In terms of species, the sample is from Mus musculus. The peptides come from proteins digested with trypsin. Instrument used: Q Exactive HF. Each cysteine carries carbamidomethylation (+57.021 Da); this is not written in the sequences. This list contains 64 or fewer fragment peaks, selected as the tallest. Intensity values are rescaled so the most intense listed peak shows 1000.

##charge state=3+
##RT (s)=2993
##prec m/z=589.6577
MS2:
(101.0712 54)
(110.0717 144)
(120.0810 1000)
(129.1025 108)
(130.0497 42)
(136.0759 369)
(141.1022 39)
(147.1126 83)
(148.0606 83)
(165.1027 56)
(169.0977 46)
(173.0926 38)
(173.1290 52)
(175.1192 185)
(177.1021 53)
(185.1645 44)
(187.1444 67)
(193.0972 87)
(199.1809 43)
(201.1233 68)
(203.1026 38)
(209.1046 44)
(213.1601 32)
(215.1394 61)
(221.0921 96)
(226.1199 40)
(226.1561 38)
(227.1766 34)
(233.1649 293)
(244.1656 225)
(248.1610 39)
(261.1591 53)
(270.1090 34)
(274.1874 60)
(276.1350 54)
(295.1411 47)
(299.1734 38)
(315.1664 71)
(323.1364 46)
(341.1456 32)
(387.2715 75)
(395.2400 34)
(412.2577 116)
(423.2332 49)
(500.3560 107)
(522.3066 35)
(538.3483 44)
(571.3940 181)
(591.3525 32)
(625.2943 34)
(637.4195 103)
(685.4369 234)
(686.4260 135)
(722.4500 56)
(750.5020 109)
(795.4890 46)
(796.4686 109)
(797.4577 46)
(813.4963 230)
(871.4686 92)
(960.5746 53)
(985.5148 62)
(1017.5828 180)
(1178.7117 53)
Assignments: [(101.0712, "immonium Q"), (110.0717, "immonium H"), (120.0810, "immonium F"), (129.1025, "y1-H2O"), (147.1126, "y1"), (226.1561, "y2-H2O"), (233.1649, "a2"), (244.1656, "y2"), (261.1591, "b2"), (315.1664, "y6-NH3++"), (412.2577, "y4"), (423.2332, "TLAH internal"), (871.4686, "y8"), (985.5148, "y9")]
Proposed peptide: FITLAHVNPQSFPAPK - 0.75
Neutral mass: 1765.951 Da